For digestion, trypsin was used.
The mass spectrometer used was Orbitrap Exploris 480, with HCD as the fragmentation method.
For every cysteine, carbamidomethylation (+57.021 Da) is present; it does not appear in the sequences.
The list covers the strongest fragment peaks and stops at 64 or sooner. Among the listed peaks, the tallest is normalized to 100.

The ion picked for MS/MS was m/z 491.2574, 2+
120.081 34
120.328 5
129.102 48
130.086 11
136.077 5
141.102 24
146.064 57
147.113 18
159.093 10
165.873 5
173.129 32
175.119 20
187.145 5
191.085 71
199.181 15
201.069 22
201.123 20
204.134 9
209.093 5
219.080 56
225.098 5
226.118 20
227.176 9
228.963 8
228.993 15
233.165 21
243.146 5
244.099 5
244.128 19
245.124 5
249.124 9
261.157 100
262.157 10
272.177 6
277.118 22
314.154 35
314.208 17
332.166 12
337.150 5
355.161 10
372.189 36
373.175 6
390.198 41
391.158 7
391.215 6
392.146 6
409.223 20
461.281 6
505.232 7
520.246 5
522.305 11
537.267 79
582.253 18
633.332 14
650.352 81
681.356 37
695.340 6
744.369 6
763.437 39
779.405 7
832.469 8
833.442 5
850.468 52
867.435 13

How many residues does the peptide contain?
Number of residues: 8.

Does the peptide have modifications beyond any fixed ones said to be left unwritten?
Nope.

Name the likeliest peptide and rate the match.
MSILFENK (prob. 0.99)

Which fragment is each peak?
  120.081 imm(F)
  129.102 y1-H2O
  130.086 y1-NH3
  147.113 y1
  173.129 internal SI-CO
  191.085 a2
  199.181 internal IL-CO
  201.069 b2-H2O
  201.123 internal SI
  219.080 b2
  227.176 internal IL
  243.146 y2-H2O
  244.128 y2-NH3
  249.124 internal FE-CO
  261.157 y2
  277.118 internal FE
  314.154 b3-H2O
  314.208 internal SIL
  332.166 b3
  372.189 y3-H2O
  373.175 y3-NH3
  390.198 y3
  520.246 y4-NH3
  537.267 y4
  633.332 y5-NH3
  650.352 y5
  763.437 y6
  833.442 y7-NH3
  850.468 y7
Another precursor seems to contribute: VSHEEIEQLFSR [z=3] - y1 175.119, y3 409.223, y4 522.305, b5 582.253, b6 695.340, y6 779.405